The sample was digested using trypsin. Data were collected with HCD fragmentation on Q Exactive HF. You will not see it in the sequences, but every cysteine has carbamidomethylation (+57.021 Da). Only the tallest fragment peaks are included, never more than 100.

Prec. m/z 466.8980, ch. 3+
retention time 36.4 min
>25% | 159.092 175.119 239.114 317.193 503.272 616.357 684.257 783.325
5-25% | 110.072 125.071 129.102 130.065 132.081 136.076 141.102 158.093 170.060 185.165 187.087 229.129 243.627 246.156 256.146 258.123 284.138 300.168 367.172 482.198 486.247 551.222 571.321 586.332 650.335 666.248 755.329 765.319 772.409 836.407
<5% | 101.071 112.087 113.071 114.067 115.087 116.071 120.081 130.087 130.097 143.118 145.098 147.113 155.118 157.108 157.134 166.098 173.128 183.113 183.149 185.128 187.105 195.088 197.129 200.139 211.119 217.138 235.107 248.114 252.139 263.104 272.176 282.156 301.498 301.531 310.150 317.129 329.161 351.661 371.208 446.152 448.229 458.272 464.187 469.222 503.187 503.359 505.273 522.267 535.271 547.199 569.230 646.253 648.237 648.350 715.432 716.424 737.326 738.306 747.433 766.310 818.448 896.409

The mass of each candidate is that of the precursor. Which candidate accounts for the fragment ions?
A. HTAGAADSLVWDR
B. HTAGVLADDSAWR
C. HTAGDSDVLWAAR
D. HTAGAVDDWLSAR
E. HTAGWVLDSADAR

The answer is C. Series b and y, matched ions: 4 for A, 4 for B, 14 for C, 5 for D and 5 for E.

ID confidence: high, 99%
Marked peaks:
m/z 175.119: y1+
m/z 246.156: y2+
m/z 317.193: y3+
m/z 503.272: y4+
m/z 252.139: y4++
m/z 616.357: y5+
m/z 239.114: b2+
m/z 310.150: b3+
m/z 367.172: b4+
m/z 482.198: b5+
m/z 569.230: b6+
m/z 684.257: b7+
m/z 783.325: b8+
m/z 896.409: b9+
m/z 157.108: y1-H2O+
m/z 158.093: y1-NH3+
m/z 229.129: y2-NH3+
m/z 300.168: y3-NH3+
m/z 486.247: y4-NH3+
m/z 243.627: y4-NH3++
m/z 464.187: b5-H2O+
m/z 551.222: b6-H2O+
m/z 666.248: b7-H2O+
m/z 765.319: b8-H2O+
m/z 211.119: a2+
m/z 282.156: a3+
m/z 755.329: a8+
m/z 258.123: WA internal
m/z 329.161: WAA internal
m/z 371.208: LWA internal
m/z 110.072: immonium H
m/z 112.087: immonium R-NH3
m/z 159.092: immonium W